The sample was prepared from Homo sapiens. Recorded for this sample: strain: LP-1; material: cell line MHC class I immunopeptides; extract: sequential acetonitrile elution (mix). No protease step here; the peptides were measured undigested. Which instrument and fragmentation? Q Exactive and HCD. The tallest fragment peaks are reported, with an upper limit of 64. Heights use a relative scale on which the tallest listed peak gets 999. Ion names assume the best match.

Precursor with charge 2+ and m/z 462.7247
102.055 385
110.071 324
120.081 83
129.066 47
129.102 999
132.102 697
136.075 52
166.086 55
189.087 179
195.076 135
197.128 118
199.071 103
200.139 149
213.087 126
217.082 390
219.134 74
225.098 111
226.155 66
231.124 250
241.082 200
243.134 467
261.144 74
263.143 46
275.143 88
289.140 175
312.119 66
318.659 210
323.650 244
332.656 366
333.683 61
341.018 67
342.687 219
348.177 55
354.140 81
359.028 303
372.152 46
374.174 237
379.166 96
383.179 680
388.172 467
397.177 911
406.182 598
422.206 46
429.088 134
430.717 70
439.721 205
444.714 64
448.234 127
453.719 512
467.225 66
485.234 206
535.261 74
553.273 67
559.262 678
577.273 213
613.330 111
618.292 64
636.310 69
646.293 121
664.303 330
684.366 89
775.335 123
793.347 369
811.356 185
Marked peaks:
- 132.10: y1
- 261.14: y2
- 348.18: y3
- 485.23: y4
- 613.33: y5
- 684.37: y6
- 342.69: y6++
- 241.08: b2
- 312.12: b3
- 577.27: b5
- 289.14: b5++
- 664.30: b6
- 332.66: b6++
- 793.35: b7
- 397.18: b7++
- 243.13: y2-H2O
- 467.23: y4-H2O
- 333.68: y6-H2O++
- 422.21: b4-H2O
- 559.26: b5-H2O
- 646.29: b6-H2O
- 323.65: b6-H2O++
- 775.34: b7-H2O
- 388.17: b7-H2O++
- 213.09: a2
- 636.31: a6
- 453.72: precursor-H2O++
- 189.09: internal SE-CO
- 199.07: internal SE-H2O
- 200.14: internal AK
- 217.08: internal SE
- 225.10: internal HS
- 354.14: internal HSE
- 102.06: Imm-E
- 110.07: Imm-H
Peptide: (-17.03)-QEAKHSEL (0.99)
Molecular formula: C39H61N11O15 | Calculated monoisotopic mass: 923.4349 Da | Intensity explained: 63% | Bond coverage: 6 of 7 | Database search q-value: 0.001 | Protein match: Protein UXT (UXT, Q9UBK9) | Protein positions: 60-67 | Measured neutral mass: 923.435 Da | Order taken from the database: Q1-E2